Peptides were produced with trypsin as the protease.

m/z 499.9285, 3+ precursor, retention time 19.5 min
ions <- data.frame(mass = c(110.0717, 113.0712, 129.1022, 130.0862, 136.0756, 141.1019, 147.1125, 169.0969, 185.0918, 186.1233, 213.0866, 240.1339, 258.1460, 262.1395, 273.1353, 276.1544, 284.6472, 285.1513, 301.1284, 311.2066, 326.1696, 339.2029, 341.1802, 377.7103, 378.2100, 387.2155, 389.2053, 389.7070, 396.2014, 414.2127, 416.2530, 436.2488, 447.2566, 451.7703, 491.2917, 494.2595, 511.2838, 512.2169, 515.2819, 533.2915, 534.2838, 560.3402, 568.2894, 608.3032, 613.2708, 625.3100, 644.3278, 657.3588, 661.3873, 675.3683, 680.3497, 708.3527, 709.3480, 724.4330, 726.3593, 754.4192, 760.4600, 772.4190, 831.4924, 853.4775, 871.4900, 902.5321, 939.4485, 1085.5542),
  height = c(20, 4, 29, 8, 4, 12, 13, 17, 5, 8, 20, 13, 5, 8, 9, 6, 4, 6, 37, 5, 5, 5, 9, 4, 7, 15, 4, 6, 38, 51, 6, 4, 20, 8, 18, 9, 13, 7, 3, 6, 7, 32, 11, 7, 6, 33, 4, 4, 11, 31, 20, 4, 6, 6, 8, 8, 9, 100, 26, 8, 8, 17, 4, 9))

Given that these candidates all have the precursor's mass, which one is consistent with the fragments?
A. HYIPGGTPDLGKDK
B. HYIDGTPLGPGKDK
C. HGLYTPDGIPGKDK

A, peptide HYIPGGTPDLGKDK.

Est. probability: 0.99
Interpreted peaks:
147.1125  y1
262.1395  y2
447.2566  y4
560.3402  y5
675.3683  y6
772.4190  y7
494.2595  y10++
301.1284  b2
414.2127  b3
568.2894  b5
284.6472  b5++
625.3100  b6
726.3593  b7
129.1022  y1-H2O
130.0862  y1-NH3
657.3588  y6-H2O
377.7103  y7-H2O++
396.2014  b3-H2O
708.3527  b7-H2O
273.1353  a2
185.0918  internal-PD-CO
186.1233  internal-GK
213.0866  internal-PD
326.1696  internal-PDL
511.2838  internal-PDLGK
110.0717  imm H
136.0756  imm Y